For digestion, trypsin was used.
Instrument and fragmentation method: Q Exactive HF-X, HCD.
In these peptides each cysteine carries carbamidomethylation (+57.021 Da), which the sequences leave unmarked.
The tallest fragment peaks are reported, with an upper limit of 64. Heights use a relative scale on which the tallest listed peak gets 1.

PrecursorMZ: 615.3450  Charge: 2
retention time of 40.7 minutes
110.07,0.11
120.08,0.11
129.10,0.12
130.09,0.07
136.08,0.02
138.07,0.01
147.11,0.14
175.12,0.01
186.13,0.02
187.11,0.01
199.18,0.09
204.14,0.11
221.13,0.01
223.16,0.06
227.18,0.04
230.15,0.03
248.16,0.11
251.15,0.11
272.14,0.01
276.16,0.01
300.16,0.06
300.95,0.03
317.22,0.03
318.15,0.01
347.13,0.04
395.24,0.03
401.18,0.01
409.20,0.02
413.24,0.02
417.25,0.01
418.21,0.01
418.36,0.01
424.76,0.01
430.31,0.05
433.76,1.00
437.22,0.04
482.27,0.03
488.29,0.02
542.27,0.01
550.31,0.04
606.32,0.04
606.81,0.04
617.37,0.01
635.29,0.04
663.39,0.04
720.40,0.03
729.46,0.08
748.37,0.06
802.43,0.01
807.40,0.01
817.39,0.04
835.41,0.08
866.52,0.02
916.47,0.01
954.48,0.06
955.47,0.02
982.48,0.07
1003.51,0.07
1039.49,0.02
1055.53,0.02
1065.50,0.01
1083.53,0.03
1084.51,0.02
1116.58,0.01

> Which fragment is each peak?
147.11 y1
129.10 y1-H2O
199.18 a2
130.09 y1-NH3
1003.51 y9
300.16 y6-NH3²⁺
227.18 b2
488.29 y5
802.43 y7
916.47 y8
1116.58 y10
417.25 y4

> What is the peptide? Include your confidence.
{"ILSNWQANGVK": "almost certain, 98%"}
Likely co-fragmented peptide: RDEYALSFTK (2+), giving y2 248.16, b2 272.14, y3 395.24, b3 401.18, y4 482.27, b5 635.29, b6 748.37, b7 835.41, b8 982.48